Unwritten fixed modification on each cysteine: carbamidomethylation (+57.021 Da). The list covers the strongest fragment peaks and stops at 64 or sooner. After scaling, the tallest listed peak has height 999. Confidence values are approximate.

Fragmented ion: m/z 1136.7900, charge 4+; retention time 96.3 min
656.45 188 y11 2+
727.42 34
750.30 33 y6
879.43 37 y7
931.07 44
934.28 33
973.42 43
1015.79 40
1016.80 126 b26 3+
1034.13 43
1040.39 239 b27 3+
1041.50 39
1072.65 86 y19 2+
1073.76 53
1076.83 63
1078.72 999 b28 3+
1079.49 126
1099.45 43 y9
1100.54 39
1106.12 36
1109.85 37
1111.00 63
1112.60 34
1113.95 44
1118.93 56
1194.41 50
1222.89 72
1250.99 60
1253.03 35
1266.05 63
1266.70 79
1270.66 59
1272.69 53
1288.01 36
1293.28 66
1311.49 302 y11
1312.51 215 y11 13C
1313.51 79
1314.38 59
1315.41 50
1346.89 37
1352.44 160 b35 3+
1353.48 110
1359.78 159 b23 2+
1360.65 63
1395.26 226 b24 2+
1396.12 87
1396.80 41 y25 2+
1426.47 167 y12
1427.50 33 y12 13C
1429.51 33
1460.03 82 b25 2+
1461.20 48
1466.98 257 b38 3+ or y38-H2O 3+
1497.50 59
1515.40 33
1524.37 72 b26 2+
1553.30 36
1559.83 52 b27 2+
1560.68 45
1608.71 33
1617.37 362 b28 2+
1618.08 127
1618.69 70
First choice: KLKPESMYETWEDDLDGIHIVAFAEEADPDGYEFLETLK [0.90]
Chemical formula: C206H303N45O69S
Monoisotopic mass: 4543.1305 Da
Share of listed intensity explained: 62%
Backbone bonds with an ion: 12 of 38
Order taken from the database: K1-D14, L15-I20, V21-F23, P29-D30, G31-Y32, F34-L35, E36-K39

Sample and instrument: Cleaved with trypsin. The fragments were produced by CID. Low-resolution MS/MS; allow 0.5 m/z on fragment masses.